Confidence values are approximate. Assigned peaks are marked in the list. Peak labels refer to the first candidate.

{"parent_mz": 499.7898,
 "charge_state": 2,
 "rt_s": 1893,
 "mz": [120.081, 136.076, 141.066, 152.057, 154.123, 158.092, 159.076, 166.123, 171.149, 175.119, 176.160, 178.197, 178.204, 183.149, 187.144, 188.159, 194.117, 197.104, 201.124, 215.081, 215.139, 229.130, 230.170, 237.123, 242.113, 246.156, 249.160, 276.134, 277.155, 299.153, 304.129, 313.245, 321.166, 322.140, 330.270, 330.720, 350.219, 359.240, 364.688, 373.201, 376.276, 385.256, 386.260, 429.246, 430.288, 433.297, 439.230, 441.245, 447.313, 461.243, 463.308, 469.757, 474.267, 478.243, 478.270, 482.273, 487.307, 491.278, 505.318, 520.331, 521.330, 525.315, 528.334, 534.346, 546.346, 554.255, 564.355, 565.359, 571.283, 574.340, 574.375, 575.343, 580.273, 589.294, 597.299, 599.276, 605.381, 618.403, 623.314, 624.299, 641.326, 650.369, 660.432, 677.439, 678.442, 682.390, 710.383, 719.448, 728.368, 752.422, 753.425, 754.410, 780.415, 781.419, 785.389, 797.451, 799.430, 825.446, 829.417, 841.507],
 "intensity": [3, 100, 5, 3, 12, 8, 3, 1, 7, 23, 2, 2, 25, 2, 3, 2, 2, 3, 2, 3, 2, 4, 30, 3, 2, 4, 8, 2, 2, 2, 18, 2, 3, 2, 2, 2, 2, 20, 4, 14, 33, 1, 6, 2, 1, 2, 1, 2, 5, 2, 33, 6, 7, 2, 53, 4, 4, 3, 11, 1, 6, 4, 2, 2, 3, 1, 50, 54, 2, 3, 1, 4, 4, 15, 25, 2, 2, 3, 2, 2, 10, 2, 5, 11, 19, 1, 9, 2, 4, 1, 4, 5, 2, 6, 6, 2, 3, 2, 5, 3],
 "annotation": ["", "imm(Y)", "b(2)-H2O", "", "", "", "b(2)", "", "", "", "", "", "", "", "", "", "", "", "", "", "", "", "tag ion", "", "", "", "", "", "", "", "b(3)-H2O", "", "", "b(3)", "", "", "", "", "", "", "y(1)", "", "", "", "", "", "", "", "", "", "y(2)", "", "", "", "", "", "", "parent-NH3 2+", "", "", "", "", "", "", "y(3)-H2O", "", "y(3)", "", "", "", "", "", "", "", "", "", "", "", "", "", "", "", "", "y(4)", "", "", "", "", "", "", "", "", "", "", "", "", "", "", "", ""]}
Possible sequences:
* GTYLTSK(+229.16) | highly likely, 95%
Molecular formula: C42[13C]4H76N9[15N]O14; Mass error: +0.3 ppm; Bonds covered: 5 of 6; Precursor neutral mass: 997.565 Da

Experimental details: Taxon: Mus musculus. Conditions of this sample: run type: fraction series; material: liver; genotype: Hlcs floxed; time: 24 h fasted; tmt mix: eGFP-injected control and iCre-injected Hlcs liver knockout; fraction: 19. Proteolytic enzyme: trypsin. MS2 spectra: HCD, acquired on Orbitrap Fusion Lumos.